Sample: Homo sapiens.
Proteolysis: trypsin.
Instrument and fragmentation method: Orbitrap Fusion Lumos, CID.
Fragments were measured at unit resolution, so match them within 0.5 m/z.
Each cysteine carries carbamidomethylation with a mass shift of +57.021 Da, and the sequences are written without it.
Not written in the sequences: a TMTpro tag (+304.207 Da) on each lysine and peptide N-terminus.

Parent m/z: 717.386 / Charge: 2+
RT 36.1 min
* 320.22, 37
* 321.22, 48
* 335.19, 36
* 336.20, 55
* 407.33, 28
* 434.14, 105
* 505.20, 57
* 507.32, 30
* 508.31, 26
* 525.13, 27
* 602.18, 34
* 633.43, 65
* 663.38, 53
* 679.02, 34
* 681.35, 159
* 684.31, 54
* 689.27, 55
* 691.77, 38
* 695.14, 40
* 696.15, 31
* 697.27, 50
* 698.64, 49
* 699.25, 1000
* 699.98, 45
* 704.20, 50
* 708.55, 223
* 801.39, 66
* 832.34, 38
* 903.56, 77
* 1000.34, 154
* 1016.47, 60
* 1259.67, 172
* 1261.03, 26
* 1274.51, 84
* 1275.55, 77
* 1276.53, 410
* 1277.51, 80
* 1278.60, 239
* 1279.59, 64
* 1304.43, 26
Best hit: EAQAQALQDR - 99%
Chemical formula: C53[13C]7H101N17[15N]2O21; Theoretical neutral mass: 1432.7595 Da; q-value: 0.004; Protein: Rootletin (CROCC, Q5TZA2); Protein positions: 1676-1685; Species: Homo sapiens; Measured neutral mass: 1432.757 Da; Order taken from the database: Q8-D9
What each peak is:
mz,ion
602.18,y5
801.39,y7 +AQ
1000.34,y9 +AQ
434.14,b1 +E
505.20,b2 +A
633.43,b3 +Q
704.20,b4 +A
832.34,b5 +Q
903.56,b6 +A
1016.47,b7 +L
1259.67,b9 +QD
708.55,precursor-H2O^2